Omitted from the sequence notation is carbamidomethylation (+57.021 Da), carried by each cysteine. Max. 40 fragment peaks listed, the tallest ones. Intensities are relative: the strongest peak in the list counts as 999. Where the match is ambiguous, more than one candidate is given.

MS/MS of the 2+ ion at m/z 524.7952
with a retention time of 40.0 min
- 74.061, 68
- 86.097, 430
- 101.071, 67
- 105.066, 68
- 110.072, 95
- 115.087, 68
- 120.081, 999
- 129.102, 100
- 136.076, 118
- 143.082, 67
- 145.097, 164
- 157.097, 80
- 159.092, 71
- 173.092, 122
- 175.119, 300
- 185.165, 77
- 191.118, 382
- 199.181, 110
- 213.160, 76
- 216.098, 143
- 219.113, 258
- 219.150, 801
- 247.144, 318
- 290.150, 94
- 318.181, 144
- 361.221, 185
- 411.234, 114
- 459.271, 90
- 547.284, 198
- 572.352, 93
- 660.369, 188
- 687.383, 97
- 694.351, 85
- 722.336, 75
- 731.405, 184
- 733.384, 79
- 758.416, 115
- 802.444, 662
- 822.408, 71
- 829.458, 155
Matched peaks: {"F immonium": 120.081, "a2": 219.150, "y8": 802.444, "L/I immonium": 86.097, "b2": 247.144, "y1": 175.119, "y5": 547.284, "y6": 660.369, "y3": 361.221, "y7": 731.405, "b3": 318.181, "internal AA-CO": 115.087, "internal AA": 143.082}
Candidates, best first:
- FVAALADSVR, probability 99%
Matched intensity: 60%
Bond coverage: 6 of 9
Precursor neutral mass: 1047.576 Da
Residues whose order the peaks leave open: F1-V2, A6-D7, S8-V9

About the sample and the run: The origin of the sample is Frankia alni ACN14a. The enzyme used for digestion was trypsin. Data acquired on Q Exactive.